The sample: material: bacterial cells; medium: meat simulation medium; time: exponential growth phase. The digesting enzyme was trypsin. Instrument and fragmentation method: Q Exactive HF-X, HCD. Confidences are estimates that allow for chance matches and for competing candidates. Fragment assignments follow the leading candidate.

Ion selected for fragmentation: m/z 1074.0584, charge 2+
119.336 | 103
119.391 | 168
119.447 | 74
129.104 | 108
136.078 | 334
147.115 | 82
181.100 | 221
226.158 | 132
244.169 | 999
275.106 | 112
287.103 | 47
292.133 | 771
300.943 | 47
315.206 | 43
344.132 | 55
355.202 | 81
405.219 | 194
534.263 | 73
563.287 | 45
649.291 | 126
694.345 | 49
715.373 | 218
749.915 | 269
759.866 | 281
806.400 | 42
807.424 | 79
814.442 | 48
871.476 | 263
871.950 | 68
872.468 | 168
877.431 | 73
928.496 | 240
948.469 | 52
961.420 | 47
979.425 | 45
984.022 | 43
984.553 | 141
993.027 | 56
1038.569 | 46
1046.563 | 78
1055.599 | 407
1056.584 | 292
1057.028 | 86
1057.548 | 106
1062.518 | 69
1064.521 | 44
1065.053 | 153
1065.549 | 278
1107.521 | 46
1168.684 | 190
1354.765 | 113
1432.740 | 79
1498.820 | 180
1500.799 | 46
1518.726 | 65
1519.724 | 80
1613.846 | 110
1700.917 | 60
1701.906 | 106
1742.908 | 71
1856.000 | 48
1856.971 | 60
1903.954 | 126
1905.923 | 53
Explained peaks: y1-H2O (129.104), immonium Y (136.078), y1 (147.115), y2-H2O (226.158), y2 (244.169), b2-NH3 (275.106), b2 (292.133), y3-H2O (355.202), b3 (405.219), b4 (534.263), b5 (649.291), y7 (715.373), y14 2+ (749.915), y15 2+ (807.424), y8 (871.476), y16 2+ (871.950), y17 2+ (928.496), b8-H2O (961.420), b8 (979.425), y9 (984.553), y10-NH3 (1038.569), y10 (1055.599), precursor-H2O 2+ (1065.053), precursor-NH3 2+ (1065.549), y11 (1168.684), y12 (1354.765), b12 (1432.740), y14 (1498.820), y15 (1613.846), y16 (1742.908), b17 (1903.954)
Plausible peptides:
#1 YQLEDGSWIAIRPSGTEPK | 0.99
Modified residues: none
Elemental formula: C96H147N25O31
Theoretical neutral mass: 2146.0695 Da
Error: +15.3 ppm
Matched intensity: 68%
Bond coverage: 12 of 18
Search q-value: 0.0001